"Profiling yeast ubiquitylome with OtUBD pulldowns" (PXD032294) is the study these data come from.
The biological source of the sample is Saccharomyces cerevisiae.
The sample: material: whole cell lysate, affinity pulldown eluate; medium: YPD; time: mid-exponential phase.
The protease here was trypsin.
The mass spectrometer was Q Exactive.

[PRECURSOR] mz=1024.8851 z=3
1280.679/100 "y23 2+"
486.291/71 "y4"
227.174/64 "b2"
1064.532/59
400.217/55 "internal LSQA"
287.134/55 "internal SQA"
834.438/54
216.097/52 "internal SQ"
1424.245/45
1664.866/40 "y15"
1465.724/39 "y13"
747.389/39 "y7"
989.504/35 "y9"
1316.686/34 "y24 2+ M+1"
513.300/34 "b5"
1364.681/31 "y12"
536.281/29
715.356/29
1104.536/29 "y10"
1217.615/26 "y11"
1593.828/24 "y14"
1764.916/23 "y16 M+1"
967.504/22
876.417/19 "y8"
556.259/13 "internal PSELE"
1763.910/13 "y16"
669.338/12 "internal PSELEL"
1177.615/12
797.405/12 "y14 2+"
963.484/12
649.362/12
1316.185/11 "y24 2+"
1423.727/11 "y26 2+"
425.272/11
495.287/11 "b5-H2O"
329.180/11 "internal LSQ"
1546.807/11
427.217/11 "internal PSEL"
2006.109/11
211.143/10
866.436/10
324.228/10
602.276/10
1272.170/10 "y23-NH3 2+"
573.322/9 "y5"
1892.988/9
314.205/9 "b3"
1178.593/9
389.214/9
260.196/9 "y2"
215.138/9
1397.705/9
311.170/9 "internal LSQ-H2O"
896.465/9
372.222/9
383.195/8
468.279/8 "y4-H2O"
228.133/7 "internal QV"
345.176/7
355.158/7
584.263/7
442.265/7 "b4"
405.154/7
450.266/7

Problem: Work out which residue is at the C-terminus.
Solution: Residue: lysine (K).

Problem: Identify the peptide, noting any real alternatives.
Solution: ILSQAPSELELQVAKTFIDLESSSPELK
Confidence in the match: 0.99
Not ruled out: none found

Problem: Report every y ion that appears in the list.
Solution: y2, y4, y5, y7, y8, y9, y10, y11, y12, y13, y14, y15, y16, y23, y24 and y26.

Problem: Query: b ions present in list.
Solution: b2, b3, b4 and b5.